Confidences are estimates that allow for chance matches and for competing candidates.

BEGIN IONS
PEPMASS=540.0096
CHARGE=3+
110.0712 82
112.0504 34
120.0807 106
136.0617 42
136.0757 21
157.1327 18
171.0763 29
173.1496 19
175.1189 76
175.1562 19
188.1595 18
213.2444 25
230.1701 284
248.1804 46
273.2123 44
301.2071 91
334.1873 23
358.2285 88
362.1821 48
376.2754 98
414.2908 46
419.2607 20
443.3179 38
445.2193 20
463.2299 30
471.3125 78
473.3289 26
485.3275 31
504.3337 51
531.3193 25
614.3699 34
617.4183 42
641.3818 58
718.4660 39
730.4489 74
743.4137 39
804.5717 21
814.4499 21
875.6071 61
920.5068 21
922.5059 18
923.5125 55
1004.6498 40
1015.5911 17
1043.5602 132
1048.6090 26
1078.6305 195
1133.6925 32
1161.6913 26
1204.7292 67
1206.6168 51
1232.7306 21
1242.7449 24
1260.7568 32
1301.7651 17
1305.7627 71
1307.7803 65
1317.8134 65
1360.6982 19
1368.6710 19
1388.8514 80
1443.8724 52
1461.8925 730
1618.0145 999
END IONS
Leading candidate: [+229.1629]-ALAEEAAK[+229.1629]K[+229.1629] 90%
Chemical formula: C64[13C]12H131N14[15N]3O20 | Precursor mass error: -0.0 ppm | Matched intensity: 41% | Cleavages seen: 7 of 8 | Organism: Homo sapiens | Precursor neutral mass: 1617.007 Da | Residues whose order the peaks leave open: A7-K8
What each peak is:
- 376.2754: y1
- 804.5717: y3
- 875.6071: y4
- 1004.6498: y5
- 1133.6925: y6
- 1204.7292: y7
- 1317.8134: y8
- 301.2071: b1
- 414.2908: b2
- 485.3275: b3
- 614.3699: b4
- 743.4137: b5
- 814.4499: b6
- 1242.7449: b8
- 273.2123: a1
- 1618.0145: parent
- 230.1701: cleaved tag

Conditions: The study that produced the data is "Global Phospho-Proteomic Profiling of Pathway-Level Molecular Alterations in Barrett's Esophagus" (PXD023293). Source organism: Homo sapiens. Experimental condition: material: esophageal biopsy; multiplexed: Barrett's esophagus, paired adjacent normal and non-Barrett's control biopsies. Digest: trypsin. Instrument | Q Exactive HF-X. Processing: isotope clusters collapsed and converted to charge 1; other peaks left as measured.